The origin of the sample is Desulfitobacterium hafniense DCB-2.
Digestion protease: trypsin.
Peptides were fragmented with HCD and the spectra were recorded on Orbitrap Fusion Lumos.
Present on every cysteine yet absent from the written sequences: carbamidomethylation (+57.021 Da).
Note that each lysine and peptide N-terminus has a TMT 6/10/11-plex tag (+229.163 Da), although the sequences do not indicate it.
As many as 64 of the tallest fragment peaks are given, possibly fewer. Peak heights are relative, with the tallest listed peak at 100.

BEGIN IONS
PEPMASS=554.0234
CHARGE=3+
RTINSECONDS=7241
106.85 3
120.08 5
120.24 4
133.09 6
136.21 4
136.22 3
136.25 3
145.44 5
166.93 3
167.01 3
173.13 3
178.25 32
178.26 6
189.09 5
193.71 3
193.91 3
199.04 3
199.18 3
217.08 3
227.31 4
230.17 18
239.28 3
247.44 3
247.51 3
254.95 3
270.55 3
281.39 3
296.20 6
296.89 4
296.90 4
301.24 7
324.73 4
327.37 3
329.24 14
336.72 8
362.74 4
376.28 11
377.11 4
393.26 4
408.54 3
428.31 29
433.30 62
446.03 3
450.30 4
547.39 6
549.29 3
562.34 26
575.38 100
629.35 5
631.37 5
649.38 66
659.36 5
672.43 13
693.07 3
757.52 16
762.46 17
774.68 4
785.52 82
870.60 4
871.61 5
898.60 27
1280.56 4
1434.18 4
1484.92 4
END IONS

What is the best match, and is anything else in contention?
VVFPLLLSEGK - 99%

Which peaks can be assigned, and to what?
| m/z | ion |
|---|---|
| 575.38 | b3 |
| 785.52 | b5 |
| 649.38 | y4 |
| 433.30 | y2 |
| 428.31 | b2 |
| 898.60 | b6 |
| 562.34 | y3 |
| 230.17 | intact tag |
| 762.46 | y5 |
| 757.52 | a5 |
| 329.24 | b1 |
| 672.43 | b4 |
| 376.28 | y1 |
| 301.24 | a1 |
| 547.39 | a3 |
| 189.09 | int(SE-28) |
| 120.08 | Imm-F |
| 631.37 | y4-18 |
| 870.60 | a6 |
| 217.08 | int(SE) |